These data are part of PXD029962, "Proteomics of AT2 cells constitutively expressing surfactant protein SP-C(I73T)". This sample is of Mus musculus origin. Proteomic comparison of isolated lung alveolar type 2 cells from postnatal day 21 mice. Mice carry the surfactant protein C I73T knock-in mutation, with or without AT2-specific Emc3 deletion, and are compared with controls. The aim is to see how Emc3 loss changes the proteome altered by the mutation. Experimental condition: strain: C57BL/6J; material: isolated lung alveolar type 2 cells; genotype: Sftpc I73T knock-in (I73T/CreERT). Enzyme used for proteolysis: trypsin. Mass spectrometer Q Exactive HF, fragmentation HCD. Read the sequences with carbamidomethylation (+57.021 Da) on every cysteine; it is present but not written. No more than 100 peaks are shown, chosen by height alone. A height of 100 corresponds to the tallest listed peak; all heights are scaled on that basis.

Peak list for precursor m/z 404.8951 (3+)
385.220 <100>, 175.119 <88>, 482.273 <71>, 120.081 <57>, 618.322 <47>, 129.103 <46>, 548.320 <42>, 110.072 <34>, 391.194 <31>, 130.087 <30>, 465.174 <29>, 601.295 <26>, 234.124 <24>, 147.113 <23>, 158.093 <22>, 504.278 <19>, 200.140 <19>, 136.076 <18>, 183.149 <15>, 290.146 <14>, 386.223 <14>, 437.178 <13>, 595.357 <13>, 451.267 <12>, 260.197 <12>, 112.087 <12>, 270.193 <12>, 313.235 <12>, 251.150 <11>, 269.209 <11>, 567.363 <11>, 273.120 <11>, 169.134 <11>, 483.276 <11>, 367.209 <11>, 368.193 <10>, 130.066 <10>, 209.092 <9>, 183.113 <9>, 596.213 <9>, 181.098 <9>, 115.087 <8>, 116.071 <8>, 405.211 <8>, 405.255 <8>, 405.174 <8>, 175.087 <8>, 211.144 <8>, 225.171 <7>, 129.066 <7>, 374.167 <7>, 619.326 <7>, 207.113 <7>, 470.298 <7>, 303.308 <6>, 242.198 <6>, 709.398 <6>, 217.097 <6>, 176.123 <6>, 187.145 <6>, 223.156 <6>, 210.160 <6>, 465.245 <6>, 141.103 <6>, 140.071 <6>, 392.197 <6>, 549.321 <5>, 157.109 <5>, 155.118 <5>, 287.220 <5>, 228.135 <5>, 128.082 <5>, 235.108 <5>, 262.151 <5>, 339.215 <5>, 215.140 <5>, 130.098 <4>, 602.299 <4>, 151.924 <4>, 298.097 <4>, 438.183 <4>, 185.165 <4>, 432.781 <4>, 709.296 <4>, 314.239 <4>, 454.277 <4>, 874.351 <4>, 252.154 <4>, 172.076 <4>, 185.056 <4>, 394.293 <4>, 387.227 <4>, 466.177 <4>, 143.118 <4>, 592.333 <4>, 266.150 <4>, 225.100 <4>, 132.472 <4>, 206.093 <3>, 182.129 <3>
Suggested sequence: RLDPINLTDR (prob. 99%)
Mods: none | Precursor error: +1.0 ppm | Intensity explained: 49% | Protein match: RNA 3'-terminal phosphate cyclase (RtcA, Q9D7H3) | Organism: Mus musculus | Residues the ladder does not order: R1-L2
Assigned peaks: R-NH3 immonium 112.09, y1-H2O 157.11, y1-NH3 158.09, y1 175.12, y1 isotope 176.12, PI-CO internal 183.15, LT-CO internal 187.15, IN-CO internal 200.14, PI internal 211.14, LT internal 215.14, IN internal 228.14, a2 242.20, b2 270.19, y2-NH3 273.12, y2 290.15, b3-H2O 367.21, b3-NH3 368.19, y3-NH3 374.17, b3 385.22, b3 isotope 386.22, b3 2nd isotope 387.23, y3 391.19, y3 isotope 392.20, a4 454.28, b4-NH3 465.25, b4 482.27, b4 isotope 483.28, y4 504.28, a5 567.36, b5 595.36, y5-NH3 601.30, y5-NH3 isotope 602.30, y5 618.32, y5 isotope 619.33, b6 709.40